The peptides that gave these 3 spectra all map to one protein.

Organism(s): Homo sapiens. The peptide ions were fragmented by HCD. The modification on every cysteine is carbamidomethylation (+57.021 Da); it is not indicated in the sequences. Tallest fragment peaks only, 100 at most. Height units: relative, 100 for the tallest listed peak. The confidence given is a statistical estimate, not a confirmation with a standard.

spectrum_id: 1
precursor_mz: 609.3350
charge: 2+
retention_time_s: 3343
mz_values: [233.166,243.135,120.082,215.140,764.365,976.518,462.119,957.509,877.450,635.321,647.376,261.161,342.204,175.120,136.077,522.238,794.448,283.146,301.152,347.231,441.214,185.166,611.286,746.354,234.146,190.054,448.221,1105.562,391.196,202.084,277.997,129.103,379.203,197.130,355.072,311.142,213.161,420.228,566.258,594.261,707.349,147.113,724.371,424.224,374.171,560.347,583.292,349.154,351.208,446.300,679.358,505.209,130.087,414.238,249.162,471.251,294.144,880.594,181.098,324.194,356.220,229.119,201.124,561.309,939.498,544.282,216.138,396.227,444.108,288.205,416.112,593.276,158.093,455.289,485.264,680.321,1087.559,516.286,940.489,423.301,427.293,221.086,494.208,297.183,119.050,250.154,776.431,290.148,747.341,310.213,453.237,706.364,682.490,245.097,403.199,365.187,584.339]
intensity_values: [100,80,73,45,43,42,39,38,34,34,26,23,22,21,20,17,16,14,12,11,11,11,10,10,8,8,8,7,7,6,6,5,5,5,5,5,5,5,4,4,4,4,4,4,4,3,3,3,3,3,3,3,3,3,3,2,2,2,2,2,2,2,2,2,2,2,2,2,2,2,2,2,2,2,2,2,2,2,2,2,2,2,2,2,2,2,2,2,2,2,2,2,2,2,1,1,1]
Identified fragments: Imm-F at 120.082, y1-H2O at 129.103, y1-NH3 at 130.087, Imm-Y at 136.077, y1 at 147.113, y2-H2O at 216.138, a2 at 233.166, y2 at 234.146, b2 at 261.161, internal-SNV at 301.152, y6++ at 324.194, y3 at 347.231, internal-FSN at 349.154, a3 at 396.227, internal-SNVI at 414.238, b3 at 424.224, y4 at 446.300, internal-FSNV at 448.221, y5 at 560.347, y6 at 647.376, y7-H2O at 776.431, y7 at 794.448, y8-H2O at 939.498, y8-NH3 at 940.489, y8 at 957.509
Candidates, best first:
1) FIYFSNVISK (confidence 99%)

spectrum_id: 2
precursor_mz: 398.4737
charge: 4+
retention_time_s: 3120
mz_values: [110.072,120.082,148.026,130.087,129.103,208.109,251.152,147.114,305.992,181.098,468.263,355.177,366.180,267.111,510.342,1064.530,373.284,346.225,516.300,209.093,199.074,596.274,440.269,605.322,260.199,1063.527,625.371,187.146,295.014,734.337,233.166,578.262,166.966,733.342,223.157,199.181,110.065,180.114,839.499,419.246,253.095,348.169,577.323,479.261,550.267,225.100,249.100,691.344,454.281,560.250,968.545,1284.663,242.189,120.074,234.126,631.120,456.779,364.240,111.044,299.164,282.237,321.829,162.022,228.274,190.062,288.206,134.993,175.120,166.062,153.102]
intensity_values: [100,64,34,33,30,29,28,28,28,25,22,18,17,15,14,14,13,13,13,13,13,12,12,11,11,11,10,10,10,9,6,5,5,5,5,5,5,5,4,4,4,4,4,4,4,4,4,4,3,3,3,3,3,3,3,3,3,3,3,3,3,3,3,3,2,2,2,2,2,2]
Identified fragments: Imm-H at 110.072, Imm-F at 120.082, y1-H2O at 129.103, y1-NH3 at 130.087, y1 at 147.114, y3++ at 187.146, b2-H2O at 208.109, b2-NH3 at 209.093, internal-LH-CO at 223.157, internal-DH-CO at 225.100, y2-H2O at 242.189, internal-HE-H2O at 249.100, internal-LH at 251.152, internal-DH at 253.095, y2 at 260.199, internal-HE at 267.111, b3-H2O at 355.177, internal-HLI at 364.240, internal-LDH at 366.180, y3 at 373.284, b4-H2O at 468.263, internal-LDHL at 479.261, y4 at 510.342, b5-H2O at 605.322, y5 at 625.371, y7 at 839.499, y8 at 968.545, b9-H2O at 1063.527, b9-H2O isotope at 1064.530
Candidates, best first:
1) QPFLHETLDHLIK (confidence 99%)

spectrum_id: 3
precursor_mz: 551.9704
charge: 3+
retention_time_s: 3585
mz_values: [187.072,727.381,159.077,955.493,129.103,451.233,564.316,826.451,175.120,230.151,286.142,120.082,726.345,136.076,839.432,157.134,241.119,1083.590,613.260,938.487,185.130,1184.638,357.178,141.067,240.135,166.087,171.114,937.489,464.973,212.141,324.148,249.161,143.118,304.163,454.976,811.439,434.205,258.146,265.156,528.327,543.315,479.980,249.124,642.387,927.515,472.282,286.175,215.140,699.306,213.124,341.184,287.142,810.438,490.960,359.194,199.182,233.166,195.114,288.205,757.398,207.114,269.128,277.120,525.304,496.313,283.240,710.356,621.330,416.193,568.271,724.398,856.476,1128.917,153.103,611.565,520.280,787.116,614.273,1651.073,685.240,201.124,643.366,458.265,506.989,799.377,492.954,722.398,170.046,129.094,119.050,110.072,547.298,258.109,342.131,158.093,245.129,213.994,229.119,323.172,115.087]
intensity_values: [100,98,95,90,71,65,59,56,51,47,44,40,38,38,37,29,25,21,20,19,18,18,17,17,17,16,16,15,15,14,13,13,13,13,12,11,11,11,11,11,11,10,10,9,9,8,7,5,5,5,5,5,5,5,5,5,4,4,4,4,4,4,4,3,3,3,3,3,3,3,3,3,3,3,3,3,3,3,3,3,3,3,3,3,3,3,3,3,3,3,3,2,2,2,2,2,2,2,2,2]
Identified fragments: Imm-F at 120.082, Imm-Y at 136.076, y1-NH3 at 158.093, y1 at 175.120, y2 at 304.163, y3-NH3 at 434.205, y3 at 451.233, internal-KEVY at 520.280, y4 at 564.316, y5-NH3 at 710.356, y5 at 727.381, b7-H2O at 810.438, y6 at 826.451, b8 at 927.515, y7-H2O at 937.489, y7 at 955.493, y8 at 1083.590
Candidates, best first:
1) SEILQKEVYLFER (confidence 98%)

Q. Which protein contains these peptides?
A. Vacuolar protein sorting-associated protein 45 (VPS45, Q9NRW7).

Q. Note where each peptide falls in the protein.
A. SEILQKEVYLFER (42-54), FIYFSNVISK (95-104), QPFLHETLDHLIK (467-479).

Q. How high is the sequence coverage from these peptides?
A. The peptides cover 36 of the 570 residues, i.e. 6%.